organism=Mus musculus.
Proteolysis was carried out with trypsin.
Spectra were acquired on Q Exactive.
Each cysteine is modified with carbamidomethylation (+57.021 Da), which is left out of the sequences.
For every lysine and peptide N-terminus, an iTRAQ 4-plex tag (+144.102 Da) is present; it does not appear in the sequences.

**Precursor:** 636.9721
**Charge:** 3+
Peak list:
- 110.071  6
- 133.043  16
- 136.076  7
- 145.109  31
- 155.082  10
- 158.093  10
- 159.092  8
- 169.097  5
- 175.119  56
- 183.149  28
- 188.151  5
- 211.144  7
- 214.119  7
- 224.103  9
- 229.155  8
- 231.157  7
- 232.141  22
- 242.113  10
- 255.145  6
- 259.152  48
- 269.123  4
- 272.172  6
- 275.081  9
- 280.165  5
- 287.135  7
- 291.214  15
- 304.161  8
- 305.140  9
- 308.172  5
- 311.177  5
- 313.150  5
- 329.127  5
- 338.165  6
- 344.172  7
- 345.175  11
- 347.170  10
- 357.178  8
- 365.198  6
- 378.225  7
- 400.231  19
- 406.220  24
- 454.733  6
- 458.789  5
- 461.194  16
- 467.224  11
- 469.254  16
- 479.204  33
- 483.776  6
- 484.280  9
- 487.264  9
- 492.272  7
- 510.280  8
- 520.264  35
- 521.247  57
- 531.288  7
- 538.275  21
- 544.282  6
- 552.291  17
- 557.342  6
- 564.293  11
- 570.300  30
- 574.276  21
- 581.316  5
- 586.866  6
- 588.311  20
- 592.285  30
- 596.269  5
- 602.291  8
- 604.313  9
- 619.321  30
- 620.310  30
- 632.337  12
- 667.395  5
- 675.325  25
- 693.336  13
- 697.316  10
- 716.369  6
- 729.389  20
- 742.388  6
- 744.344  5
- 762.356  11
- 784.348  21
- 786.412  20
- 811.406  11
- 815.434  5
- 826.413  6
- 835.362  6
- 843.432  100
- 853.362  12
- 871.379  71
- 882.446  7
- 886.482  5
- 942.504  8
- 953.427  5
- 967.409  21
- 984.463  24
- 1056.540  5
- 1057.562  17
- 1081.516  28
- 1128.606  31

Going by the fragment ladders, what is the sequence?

Neutral precursor mass: 1907.894 Da, from m/z 636.9721 at charge 3+.

y series, reading in from the C-terminus, initial value water plus a proton (19.018):
y1 175.119: +156.101 = R
y2 304.161: +129.042 = E
y4 531.288: +227.127 = a gap that could be A + R, or L/I + N, or Q + V
y5 632.337: +101.049 = T
y6 729.389: +97.052 = P
y7 786.412: +57.023 = G
y8 843.432: +57.020 = G
y9 942.504: +99.072 = V
y10 1056.540: +114.036 = N
Beyond the last y ion, up to the whole peptide (MH+): 852.36 = a stretch that the mass alone does not identify

Take a proton (1.007) as the start and read the b series from the N-terminus:
b1 305.140: +304.133 = C(+57.02) with the terminal +144.10
b3 479.204: +174.064 = tentatively S + S
b4 592.285: +113.081 = L/I
b5 693.336: +101.051 = T
b6 853.362: +160.026 = C(+57.02)
b7 967.409: +114.047 = N

These steps get as far as C[174.064 Da]LTCNVGGPT[227.127 Da]ER, leaving the gaps open. L is written for L/I.

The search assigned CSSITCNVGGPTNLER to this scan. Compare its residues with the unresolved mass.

SS accounts for the 174.064 gap (calc. 174.064).
NL accounts for the 227.127 gap (calc. 227.127).
The whole peptide comes to 1907.895 Da, against 1907.894 measured.

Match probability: 99%
What each peak is: 175.119: y1 +R | 304.161: y2 +E | 531.288: y4 +NL | 632.337: y5 +T | 729.389: y6 +P | 365.198: y6++ | 786.412: y7 +G | 843.432: y8 +G | 942.504: y9 +V | 1056.540: y10 +N | 305.140: b1 +C | 479.204: b3 +SS | 592.285: b4 +I | 693.336: b5 +T | 853.362: b6 +C | 967.409: b7 +N | 158.093: y1-NH3 | 287.135: y2-NH3 | 826.413: y8-NH3 | 520.264: y10-NH3++ | 461.194: b3-H2O | 574.276: b4-H2O | 675.325: b5-H2O | 835.362: b6-H2O | 564.293: a4 | 214.119: VGG internal | 313.150: PTN internal | 357.178: NLE internal | 133.043: imm. C(cam) | 145.109: tag ion